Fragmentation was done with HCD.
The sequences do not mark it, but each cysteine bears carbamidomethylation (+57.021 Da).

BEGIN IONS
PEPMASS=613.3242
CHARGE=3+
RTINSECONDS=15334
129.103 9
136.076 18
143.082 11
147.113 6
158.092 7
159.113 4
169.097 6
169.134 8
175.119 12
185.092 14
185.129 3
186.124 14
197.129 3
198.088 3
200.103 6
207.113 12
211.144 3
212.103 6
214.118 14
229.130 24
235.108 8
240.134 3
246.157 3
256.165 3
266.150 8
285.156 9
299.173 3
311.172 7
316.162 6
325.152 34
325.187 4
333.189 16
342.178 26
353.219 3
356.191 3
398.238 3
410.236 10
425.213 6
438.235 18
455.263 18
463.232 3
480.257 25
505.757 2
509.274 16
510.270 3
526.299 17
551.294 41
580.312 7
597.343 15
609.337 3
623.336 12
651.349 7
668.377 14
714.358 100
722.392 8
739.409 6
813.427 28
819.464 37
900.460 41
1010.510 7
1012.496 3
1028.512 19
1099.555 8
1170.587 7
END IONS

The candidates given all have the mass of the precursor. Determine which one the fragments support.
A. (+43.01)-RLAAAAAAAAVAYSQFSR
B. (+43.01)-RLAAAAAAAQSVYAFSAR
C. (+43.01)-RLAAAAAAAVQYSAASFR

Choose B, (+43.01)-RLAAAAAAAQSVYAFSAR. Counting the matched b and y ions gives 10 for A, 14 for B and 11 for C.

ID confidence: 90%
Peak identities: 714.358 -> y6, 551.294 -> y5, 900.460 -> y8, 813.427 -> y7, 342.178 -> AAAQ internal, 480.257 -> y4, 229.130 -> y2-NH3, 1028.512 -> y9, 136.076 -> immonium Y, 333.189 -> y3, 597.343 -> b6, 214.118 -> AAA internal, 668.377 -> b7, 207.113 -> YA-CO internal, 175.119 -> y1, 143.082 -> AA internal, 285.156 -> AAAA internal, 235.108 -> YA internal, 1099.555 -> y10, 722.392 -> b8-NH3, 651.349 -> b7-NH3, 158.092 -> y1-NH3, 1170.587 -> y11, 580.312 -> b6-NH3, 1010.510 -> y9-H2O, 200.103 -> AQ internal, 316.162 -> y3-NH3, 299.173 -> b6++, 246.157 -> y2, 256.165 -> LAA internal, 185.129 -> LA internal, 463.232 -> y4-NH3, 505.757 -> y9-H2O++